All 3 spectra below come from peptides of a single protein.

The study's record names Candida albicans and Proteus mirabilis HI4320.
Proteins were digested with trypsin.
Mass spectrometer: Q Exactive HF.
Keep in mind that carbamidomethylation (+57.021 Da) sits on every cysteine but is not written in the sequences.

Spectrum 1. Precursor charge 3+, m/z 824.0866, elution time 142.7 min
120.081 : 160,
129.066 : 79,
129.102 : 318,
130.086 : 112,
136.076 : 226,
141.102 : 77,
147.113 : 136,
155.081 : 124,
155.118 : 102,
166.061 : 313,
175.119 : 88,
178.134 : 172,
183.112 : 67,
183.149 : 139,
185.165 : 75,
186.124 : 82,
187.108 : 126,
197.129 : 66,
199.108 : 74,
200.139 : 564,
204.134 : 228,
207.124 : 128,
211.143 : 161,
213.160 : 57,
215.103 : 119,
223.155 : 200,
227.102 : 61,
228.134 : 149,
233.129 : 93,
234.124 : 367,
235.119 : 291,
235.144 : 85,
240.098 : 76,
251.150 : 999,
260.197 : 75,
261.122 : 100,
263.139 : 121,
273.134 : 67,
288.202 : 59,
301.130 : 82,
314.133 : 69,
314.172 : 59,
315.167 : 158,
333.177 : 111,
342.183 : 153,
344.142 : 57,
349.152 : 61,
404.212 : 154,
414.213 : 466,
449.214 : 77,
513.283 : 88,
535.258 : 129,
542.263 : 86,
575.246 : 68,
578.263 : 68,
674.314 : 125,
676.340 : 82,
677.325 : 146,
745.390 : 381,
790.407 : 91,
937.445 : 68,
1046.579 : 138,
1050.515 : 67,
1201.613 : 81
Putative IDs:
- LHYVYPYPHVDEVIPLMAEGK	very high, 99%
Labelled peaks: 129.10 [y1-H2O+], 130.09 [y1-NH3+], 136.08 [immonium Y], 147.11 [y1+], 186.12 [y2-H2O+], 187.11 [y2-NH3+], 204.13 [y2+], 223.16 [a2+], 251.15 [b2+], 315.17 [y3-H2O+], 333.18 [y3+], 342.18 [int. PLM], 344.14 [int. VDE], 404.21 [y4+], 414.21 [b3+], 449.21 [int. PHVD], 513.28 [b4+], 535.26 [y5+], 542.26 [int. PLMAE], 676.34 [b5+], 677.33 [int. PHVDEV], 745.39 [y7+], 1201.61 [y11+]

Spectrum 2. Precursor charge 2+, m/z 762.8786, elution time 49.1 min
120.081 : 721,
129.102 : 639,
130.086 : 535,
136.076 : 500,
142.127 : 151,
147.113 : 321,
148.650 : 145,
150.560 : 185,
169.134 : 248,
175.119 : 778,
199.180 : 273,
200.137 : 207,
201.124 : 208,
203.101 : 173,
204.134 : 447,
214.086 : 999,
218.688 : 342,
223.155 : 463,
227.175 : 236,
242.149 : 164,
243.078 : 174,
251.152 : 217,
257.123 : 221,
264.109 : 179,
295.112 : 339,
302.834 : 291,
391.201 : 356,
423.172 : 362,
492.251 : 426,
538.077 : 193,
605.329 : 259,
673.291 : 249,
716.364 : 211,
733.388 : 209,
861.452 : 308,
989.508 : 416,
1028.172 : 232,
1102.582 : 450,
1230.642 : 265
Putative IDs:
- FM[Oxidation]QLQQQISTER	very high, 99%
Labelled peaks: 120.08 [immonium F], 175.12 [y1+], 295.11 [b2+], 423.17 [b3+], 492.25 [y4+], 605.33 [y5+], 716.36 [y6-NH3+], 733.39 [y6+], 861.45 [y7+], 989.51 [y8+], 1102.58 [y9+], 1230.64 [y10+]

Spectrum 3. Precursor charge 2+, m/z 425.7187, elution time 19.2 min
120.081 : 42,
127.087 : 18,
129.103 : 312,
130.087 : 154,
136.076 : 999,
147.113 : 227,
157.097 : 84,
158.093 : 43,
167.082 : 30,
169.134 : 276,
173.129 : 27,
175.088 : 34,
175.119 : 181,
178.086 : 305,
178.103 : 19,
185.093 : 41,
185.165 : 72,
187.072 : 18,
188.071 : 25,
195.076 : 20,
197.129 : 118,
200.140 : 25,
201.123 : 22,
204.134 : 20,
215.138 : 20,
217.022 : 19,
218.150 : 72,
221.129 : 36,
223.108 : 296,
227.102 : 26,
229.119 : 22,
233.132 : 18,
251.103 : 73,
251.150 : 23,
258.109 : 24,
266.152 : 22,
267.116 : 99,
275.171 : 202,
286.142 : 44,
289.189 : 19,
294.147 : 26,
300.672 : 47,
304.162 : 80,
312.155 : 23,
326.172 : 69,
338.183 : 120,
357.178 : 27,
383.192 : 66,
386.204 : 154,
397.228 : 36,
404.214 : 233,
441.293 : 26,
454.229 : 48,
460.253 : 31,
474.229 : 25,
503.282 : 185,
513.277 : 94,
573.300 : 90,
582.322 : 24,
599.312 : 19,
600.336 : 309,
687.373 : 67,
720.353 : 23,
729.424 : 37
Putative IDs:
- YSPVEGAK	very high, 99%
Labelled peaks: 129.10 [y1-H2O+], 130.09 [y1-NH3+], 136.08 [immonium Y], 147.11 [y1+], 157.10 [int. SP-CO], 167.08 [int. SP-H2O], 169.13 [int. PV-CO], 185.09 [int. SP], 187.07 [int. EG], 197.13 [int. PV], 200.14 [y2-H2O+], 201.12 [y2-NH3+], 218.15 [y2+], 223.11 [a2+], 229.12 [int. VE], 251.10 [b2+], 258.11 [int. EGA], 275.17 [y3+], 286.14 [int. VEG], 300.67 [y6++], 326.17 [int. PVE], 357.18 [int. VEGA], 383.19 [int. PVEG], 386.20 [y4-H2O+], 404.21 [y4+], 454.23 [int. PVEGA], 503.28 [y5+], 582.32 [y6-H2O+], 600.34 [y6+], 687.37 [y7+]

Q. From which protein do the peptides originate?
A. Ribosomal protein uS12 methylthiotransferase RimO (rimO, B4F137, Proteus mirabilis).

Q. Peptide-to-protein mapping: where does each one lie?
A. LHYVYPYPHVDEVIPLMAEGK (235-255), YSPVEGAK (336-343), FMQLQQQISTER (363-374).

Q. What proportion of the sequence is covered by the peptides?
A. 9% coverage, from 41 of 443 residues.